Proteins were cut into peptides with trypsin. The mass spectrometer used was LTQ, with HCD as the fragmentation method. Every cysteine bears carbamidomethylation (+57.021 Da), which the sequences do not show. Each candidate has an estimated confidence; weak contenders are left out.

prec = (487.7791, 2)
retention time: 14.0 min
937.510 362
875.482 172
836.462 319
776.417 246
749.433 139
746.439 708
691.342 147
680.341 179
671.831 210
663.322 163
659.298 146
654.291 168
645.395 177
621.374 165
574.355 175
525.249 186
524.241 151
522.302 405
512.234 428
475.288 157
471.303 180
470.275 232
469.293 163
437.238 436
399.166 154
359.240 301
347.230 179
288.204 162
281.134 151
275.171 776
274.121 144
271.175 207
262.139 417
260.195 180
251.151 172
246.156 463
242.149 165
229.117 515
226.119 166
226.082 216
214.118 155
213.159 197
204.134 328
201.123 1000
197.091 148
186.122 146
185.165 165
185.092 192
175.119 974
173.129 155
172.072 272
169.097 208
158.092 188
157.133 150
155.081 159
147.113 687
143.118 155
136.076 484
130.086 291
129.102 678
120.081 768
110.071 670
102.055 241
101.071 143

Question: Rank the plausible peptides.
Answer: VETAVQSLK
Assignment confidence: 99%

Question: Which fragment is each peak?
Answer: 101.07: imm(Q), 102.06: imm(E), 129.10: y1-H2O, 130.09: y1-NH3, 147.11: y1, 201.12: a2, 229.12: b2, 260.20: y2, 347.23: y3, 475.29: y4, 574.36: y5, 645.40: y6, 746.44: y7, 875.48: y8
Probable co-eluting peptide: VNGGGHTSQVYAIR [z=3] - 175.12: y1, 214.12: b2, 288.20: y2, 359.24: y3, 522.30: y4, 621.37: y5, 749.43: y6, 836.46: y7, 937.51: y8